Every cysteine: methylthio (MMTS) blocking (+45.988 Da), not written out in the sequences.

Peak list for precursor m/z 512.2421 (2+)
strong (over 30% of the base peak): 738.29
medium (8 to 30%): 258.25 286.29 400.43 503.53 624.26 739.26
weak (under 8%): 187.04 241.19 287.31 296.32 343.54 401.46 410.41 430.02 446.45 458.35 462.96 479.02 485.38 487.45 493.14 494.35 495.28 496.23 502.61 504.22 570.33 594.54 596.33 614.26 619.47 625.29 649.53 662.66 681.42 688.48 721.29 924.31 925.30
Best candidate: VWNLTNCK
Reliability: confident, 99%
PTMs: only the fixed ones
Formula: C44H70N12O12S2
Theoretical neutral mass: 1022.4678 Da
Cleavages seen: 5 of 7
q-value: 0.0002
Source protein: Small ribosomal subunit protein RACK1 (BEMITA_LOCUS9236, A0A9P0AFK3)
Observed mass: 1022.470 Da
Residues whose order the peaks leave open: L4-T5, C7-K8
Marked peaks:
ion	m/z
y2 +CK	296.32
y5 +LTN	624.26
y6 +N	738.29
y7 +W	924.31
y7 2+	462.96
b2 +VW	286.29
b3 +N	400.43
b5 +LT	614.26
y4-H2O	493.14
y4-NH3	494.35
y6-NH3	721.29
b4-NH3	496.23
b5-H2O	596.33
a2	258.25
a4	485.38
precursor-H2O 2+	503.53
b3 13C	401.46
y5 13C	625.29
y6 13C	739.26
y7 13C	925.30

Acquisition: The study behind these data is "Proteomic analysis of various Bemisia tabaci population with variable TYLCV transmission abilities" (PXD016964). organism=Bemisia tabaci. Adults ground in liquid nitrogen, TCA-acetone precipitation, urea solubilisation, DTT reduction, MMTS blocking, trypsin digestion, SPE desalting; nanoLC C18 on LTQ Orbitrap Velos, top-10 DDA, triplicate injections with blanks. Recorded for this sample: material: whole adult insects; medium: cotton seedlings. The proteins underwent trypsin digestion. What were the spectra measured on? LTQ Orbitrap Velos. Fragment masses are of low resolution, good to about 0.5 m/z.